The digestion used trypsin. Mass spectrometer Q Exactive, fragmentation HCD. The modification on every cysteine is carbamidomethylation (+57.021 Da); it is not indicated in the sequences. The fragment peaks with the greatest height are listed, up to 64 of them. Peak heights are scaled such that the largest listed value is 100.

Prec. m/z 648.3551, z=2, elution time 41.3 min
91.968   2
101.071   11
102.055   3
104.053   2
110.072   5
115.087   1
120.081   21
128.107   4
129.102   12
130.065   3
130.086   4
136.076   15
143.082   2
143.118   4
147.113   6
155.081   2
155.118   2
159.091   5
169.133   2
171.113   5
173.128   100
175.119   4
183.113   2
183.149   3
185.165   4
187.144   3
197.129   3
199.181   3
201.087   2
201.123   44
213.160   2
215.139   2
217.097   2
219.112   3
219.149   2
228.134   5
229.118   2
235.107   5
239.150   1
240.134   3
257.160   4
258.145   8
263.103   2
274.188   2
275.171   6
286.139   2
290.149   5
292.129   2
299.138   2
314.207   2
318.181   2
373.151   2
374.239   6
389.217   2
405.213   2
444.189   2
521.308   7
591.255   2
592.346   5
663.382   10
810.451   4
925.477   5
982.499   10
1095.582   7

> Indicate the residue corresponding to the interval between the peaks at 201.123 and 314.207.
The match is leucine or isoleucine (L/I): gap 113.084, residue mass 113.084.

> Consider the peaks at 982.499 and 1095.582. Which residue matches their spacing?
For a gap of 113.083, the match is leucine or isoleucine (L/I), with residue mass 113.084.

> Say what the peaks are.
{"y1": 147.113, "y2": 275.171, "y3": 374.239, "y4": 521.308, "y5": 592.346, "y6": 663.382, "y7": 810.451, "y8": 925.477, "y9": 982.499, "y10": 1095.582, "b2": 201.123, "b3": 314.207, "y1-18": 129.102, "y1-17": 130.086, "y2-18": 257.160, "y2-17": 258.145, "b2-18": 183.113, "a2": 173.128, "int AA-28": 115.087, "int AA": 143.082, "int LG-28": 143.118, "int LG": 171.113, "int VL-28": 185.165, "int VL": 213.160, "int FA": 219.112, "int VQ": 228.134, "int N[Deamidated]F-28": 235.107, "int N[Deamidated]F": 263.103, "int LGN[Deamidated]": 286.139, "int FAA": 290.149, "int AFV": 318.181, "int AAFV": 389.217, "immonium Q": 101.071, "immonium F": 120.081}

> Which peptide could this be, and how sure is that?
TVLGN[Deamidated]FAAFVQK (confidence 0.99)

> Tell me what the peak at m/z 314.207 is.
The peak at m/z 314.207 belongs to b3, i.e. the first 3 residues (TVL), charge 1+.